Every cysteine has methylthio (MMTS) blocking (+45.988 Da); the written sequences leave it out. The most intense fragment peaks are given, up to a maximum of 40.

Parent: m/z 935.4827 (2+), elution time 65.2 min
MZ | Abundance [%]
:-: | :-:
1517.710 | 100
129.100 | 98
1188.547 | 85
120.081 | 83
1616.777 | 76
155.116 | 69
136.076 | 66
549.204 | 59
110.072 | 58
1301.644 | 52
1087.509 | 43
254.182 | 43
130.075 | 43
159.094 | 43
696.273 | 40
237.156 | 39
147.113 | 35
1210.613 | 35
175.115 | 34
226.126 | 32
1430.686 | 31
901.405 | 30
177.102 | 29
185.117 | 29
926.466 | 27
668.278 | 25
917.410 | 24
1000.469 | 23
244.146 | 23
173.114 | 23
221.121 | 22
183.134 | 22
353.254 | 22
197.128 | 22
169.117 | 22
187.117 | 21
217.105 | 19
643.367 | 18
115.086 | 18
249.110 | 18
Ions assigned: 1517.710 -> y13; 1188.547 -> y10; 120.081 -> imm. F; 1616.777 -> y14; 1301.644 -> y11; 1087.509 -> y9; 254.182 -> b2; 237.156 -> b2-NH3; 1430.686 -> y12; 901.405 -> y7; 926.466 -> p-H2O^2+; 1000.469 -> y8; 353.254 -> b3
Sequence: (+26.02)-VKVSELTSVESSFEFR
Match probability: 80%
Alternative assignments: -
Neutral mass: 1868.951 Da

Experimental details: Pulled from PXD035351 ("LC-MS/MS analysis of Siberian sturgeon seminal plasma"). The analysed material came from Acipenser baerii. Proteomic characterisation of seminal plasma from mature male Siberian sturgeon after hormone-induced spermiation, combining gel-free LC-MS/MS with 2DE and blue native/SDS-PAGE. There are no experimental groups; six males were sampled and each sample was acquired over several MS1 scan ranges. Recorded for this sample: material: seminal plasma; treatment: LH-RH injection. Peptides were produced with trypsin as the protease. MS used: Orbitrap Exploris 480.